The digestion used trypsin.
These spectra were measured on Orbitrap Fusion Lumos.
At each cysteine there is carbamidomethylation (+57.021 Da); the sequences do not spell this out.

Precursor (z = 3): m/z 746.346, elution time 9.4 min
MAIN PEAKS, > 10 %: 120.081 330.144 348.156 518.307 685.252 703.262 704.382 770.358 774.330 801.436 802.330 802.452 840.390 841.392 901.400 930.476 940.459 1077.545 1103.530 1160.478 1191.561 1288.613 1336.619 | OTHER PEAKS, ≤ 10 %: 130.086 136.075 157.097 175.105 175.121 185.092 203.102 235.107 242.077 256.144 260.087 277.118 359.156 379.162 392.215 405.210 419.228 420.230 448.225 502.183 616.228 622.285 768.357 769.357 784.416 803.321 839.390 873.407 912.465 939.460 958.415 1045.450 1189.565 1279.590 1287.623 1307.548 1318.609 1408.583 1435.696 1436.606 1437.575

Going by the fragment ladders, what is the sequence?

Precursor (3+) at m/z 746.346: neutral mass 2236.016 Da.

For the y series, read from the C-terminus and start from water plus a proton (19.018):
y1 175.121: +156.103 = R
y(n) 518.307: +343.186 = a gap of unknown composition
y(n) 704.382: +186.075 = W
y(n) 801.436: +97.054 = P
y(n) 930.476: +129.040 = E
y(n) 1077.545: +147.069 = F
y(n) 1279.590: +202.045 = perhaps D + S (order unknown)
y(n) 1336.619: +57.029 = G
y(n) 1435.696: +99.077 = V
Spacing between the final y ion and MH+: 801.33 = a gap of unknown composition

b-ion ladder, read starting at the N-terminus, from a single proton (1.007):
b(n) 502.183: +501.176 = a gap of unknown composition
b(n) 616.228: +114.045 = N
b(n) 703.262: +87.034 = S
b(n) 802.330: +99.068 = V
b(n) 901.400: +99.070 = V
b(n) 958.415: +57.015 = G
b(n) 1045.450: +87.035 = S
b(n) 1160.478: +115.028 = D
b(n) 1307.548: +147.070 = F

Together the steps give [501.176 Da]NSVVGSDFEPW[343.186 Da]R, with each open stretch written as its mass.

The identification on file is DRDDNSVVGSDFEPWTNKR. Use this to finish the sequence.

Gap 501.176 -> DRDD (501.182)
Gap 343.186 -> TNK (343.186)
Whole peptide: calculated 2236.014 Da, measured 2236.016.

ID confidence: 99%
What each peak is:
120.08	F immonium
157.10	int(VG)
175.12	y1
242.08	int(GSD-H2O)
260.09	int(GSD)
277.12	int(FE)
359.16	int(VGSD)
392.22	y6-H2O(2+)
502.18	b4
518.31	y4
616.23	b5
685.25	b6-H2O
703.26	b6
704.38	y5
774.33	a7
784.42	y6-NH3
801.44	y6
802.33	b7
873.41	a8
901.40	b8
912.47	y7-H2O
930.48	y7
958.42	b9
1045.45	b10
1077.55	y8
1160.48	b11
1279.59	y10
1307.55	b12
1318.61	y11-H2O
1336.62	y11
1435.70	y12